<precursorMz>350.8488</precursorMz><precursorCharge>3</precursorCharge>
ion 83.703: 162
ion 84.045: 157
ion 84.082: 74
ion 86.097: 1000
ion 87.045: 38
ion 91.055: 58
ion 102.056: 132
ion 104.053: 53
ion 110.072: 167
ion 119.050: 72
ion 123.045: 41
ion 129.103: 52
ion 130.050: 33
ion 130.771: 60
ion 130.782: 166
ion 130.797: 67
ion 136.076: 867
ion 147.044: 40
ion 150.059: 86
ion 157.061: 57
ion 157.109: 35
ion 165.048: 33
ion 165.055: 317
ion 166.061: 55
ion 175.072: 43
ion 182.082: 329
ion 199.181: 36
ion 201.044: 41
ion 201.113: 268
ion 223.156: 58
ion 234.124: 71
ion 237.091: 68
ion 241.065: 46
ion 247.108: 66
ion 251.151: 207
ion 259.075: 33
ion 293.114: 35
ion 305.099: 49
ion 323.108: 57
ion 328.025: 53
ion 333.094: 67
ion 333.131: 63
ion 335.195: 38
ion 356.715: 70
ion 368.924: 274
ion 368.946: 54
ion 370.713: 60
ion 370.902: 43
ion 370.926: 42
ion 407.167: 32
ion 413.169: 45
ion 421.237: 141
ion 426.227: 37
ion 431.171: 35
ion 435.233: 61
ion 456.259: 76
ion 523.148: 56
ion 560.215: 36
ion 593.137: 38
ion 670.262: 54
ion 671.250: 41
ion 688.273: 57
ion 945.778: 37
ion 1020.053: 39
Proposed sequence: RIADRGAEY (confidence 0.98)
Modifications: none
Calculated mass: 1049.5254 Da
Error: -0.8 ppm
Intensity explained: 41%
Taxon: Homo sapiens
Matched peaks:
mz,ion
84.045,E-H2O immonium
86.097,L/I immonium
102.056,E immonium
136.076,Y immonium
182.082,y1
293.114,y2-H2O
335.195,b6++
370.713,b7++
426.227,b8-H2O++
435.233,b8++
456.259,b4

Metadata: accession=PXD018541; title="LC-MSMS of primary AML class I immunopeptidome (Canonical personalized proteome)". Source organism: Homo sapiens. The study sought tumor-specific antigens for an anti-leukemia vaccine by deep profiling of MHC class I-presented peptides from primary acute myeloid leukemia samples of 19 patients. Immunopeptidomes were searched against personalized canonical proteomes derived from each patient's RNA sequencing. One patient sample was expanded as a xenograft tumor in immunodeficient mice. Experimental condition: material: leukemic blasts; clinical group: acute myeloid leukemia; extract: MHC class I peptides. The experiment did not involve protease digestion of the sample. MS/MS acquired on Q Exactive HF.